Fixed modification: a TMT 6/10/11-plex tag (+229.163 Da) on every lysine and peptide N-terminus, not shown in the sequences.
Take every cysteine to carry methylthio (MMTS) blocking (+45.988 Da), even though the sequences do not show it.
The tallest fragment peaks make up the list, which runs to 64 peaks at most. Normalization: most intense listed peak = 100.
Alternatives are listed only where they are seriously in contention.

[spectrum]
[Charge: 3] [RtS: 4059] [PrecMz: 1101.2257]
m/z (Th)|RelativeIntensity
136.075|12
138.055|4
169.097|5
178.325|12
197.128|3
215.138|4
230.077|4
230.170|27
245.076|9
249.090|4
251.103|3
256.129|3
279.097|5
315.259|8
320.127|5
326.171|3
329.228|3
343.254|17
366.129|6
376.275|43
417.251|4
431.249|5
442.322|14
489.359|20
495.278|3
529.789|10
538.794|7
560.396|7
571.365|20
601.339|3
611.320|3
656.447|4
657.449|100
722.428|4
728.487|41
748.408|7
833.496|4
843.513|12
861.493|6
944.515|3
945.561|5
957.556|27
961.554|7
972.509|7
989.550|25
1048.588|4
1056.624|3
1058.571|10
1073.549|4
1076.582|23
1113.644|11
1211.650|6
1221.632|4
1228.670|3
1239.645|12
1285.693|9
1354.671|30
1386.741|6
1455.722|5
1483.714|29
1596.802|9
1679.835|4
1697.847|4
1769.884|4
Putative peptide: IVENLQS(ph)FNEITAM(ox)TGDGVNDAPALK (99%)
Modifications: phosphorylation on S7 and oxidation on M14
Formula: C134[13C]8H232N33[15N]2O50PS
Monoisotopic mass: 3300.6355 Da
Precursor error: +6.0 ppm
Intensity explained: 66%
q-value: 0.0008
Protein: Sarcoplasmic/endoplasmic reticulum calcium ATPase 3 (Atp2a3, Q64518)
Location: 687-712
Order not fixed by the main ion series: N4-N9, I11-T12, A13-M14
Annotation: 376.275 (y1); 489.359 (y2); 560.396 (y3); 657.449 (y4); 329.228 (y4(2+)); 728.487 (y5); 843.513 (y6); 957.556 (y7); 1056.624 (y8); 1113.644 (y9); 1228.670 (y10); 1285.693 (y11); 1386.741 (y12); 343.254 (b1); 442.322 (b2); 571.365 (b3); 1354.671 (b9); 1483.714 (b10); 1697.847 (b12); 1211.650 (y10-17); 1679.835 (b12-18); 315.259 (a1); 169.097 (int(AP)); 197.128 (int(IT-18)); 215.138 (int(IT)); 230.077 (int(ND)); 249.090 (int(M(ox)T)); 320.127 (int(TAM(ox))); 230.170 (intact tag)

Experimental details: Sample from Mus musculus. Experimental condition: strain: C57BL/6J; material: quadriceps muscle; extract: TiO2 phosphopeptide enrichment (acetyl-lysine flow-through); sex: female; mixed groups: young, aged, aged + Corylin, pooled reference. The digest was prepared with trypsin. Instrument: Orbitrap Fusion Lumos.